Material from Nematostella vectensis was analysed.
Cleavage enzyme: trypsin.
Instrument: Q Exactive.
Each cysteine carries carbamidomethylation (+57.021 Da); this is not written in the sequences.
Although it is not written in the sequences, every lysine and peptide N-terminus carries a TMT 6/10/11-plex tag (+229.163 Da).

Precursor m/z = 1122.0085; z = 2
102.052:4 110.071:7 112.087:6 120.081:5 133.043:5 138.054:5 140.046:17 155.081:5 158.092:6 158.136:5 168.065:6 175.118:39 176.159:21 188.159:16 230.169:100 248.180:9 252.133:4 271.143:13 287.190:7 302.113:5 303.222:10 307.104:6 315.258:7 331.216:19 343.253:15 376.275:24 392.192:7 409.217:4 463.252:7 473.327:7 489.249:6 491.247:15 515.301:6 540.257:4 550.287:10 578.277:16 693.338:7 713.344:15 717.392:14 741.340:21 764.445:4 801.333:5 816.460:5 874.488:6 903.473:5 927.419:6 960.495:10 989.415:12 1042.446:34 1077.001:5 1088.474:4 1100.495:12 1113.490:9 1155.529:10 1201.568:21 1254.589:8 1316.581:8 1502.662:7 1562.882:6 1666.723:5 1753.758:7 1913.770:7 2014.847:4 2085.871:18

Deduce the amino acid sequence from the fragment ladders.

At charge 2+, a precursor m/z of 1122.0085 gives a neutral mass of 2242.002 Da.

y series, read from the C-terminus, beginning at water plus a proton (19.018):
y1 175.118: +156.100 = R
y3 409.217: +234.099 = a gap, perhaps A + Y, or F + S, or H + P
y4 540.257: +131.040 = M
y6 801.333: +261.076 = a gap, perhaps C(+57.02) + T, or M(+15.99) + N
y8 989.415: +188.082 = a gap, perhaps S + T
y9 1088.474: +99.059 = V
y10 1201.568: +113.094 = L/I
y11 1316.581: +115.013 = D
y12 1502.662: +186.081 = W
Beyond the last y ion, up to the whole peptide (MH+): 740.35 = an unassigned stretch

b series, N-terminal residue first, counted from a proton (1.007):
b1 331.216: +330.209 = T with the terminal +229.16
b2 491.247: +160.031 = C(+57.02)
b3 578.277: +87.030 = S
b4 741.340: +163.063 = Y
b5 927.419: +186.079 = W
b6 1042.446: +115.027 = D
b7 1155.529: +113.083 = L/I
b8 1254.589: +99.060 = V

Partial sequence: TCSYWDLV[gap 188.082][gap 261.076]M[gap 234.099]R. Leu and Ile weigh the same, so both are written L.

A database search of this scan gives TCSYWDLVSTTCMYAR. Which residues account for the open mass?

ST weighs 188.080, for the gap of 188.082.
TC[+57.0215] weighs 261.078, for the gap of 261.076.
YA weighs 234.100, for the gap of 234.099.
Total: 2242.006 Da calculated, 2242.002 Da from the precursor.

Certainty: 0.99
Peaks accounted for:
230.169  intact tag
175.118  y(1)
1042.446  b(6)
741.340  b(4)
1201.568  y(10)
331.216  b(1)
578.277  b(3)
713.344  a(4)
491.247  b(2)
989.415  y(8)
1155.529  b(7)
303.222  a(1)
550.287  a(3)
1113.490  p-NH3²⁺
1316.581  y(11)
1254.589  b(8)
463.252  a(2)
392.192  y(3)-NH3
1502.662  y(12)
927.419  b(5)
112.087  imm(R-NH3)
158.092  y(1)-NH3
801.333  y(6)
133.043  imm(C(cam))
1088.474  y(9)
540.257  y(4)
409.217  y(3)